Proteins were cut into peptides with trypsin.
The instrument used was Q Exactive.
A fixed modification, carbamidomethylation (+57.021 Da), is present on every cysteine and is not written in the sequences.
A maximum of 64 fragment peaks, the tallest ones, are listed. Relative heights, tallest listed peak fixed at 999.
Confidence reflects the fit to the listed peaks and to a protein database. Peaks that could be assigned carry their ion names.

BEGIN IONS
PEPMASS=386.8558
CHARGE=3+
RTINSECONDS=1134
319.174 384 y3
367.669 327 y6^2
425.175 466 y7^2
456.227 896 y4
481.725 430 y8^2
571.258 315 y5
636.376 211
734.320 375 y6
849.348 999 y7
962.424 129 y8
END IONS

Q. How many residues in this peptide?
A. Its length is 10 residues.

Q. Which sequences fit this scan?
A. PVLDYDHGSR
ID confidence: 99%

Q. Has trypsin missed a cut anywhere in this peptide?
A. None were missed.

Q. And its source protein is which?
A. Matrin-3 (MATR3, P43243), residues 198 to 207.

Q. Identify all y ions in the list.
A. y3, y4, y5, y6, y7 and y8.

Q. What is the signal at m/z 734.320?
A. The ion at m/z 734.320 is y6, corresponding to the last 6 residues (YDHGSR), charge 1+.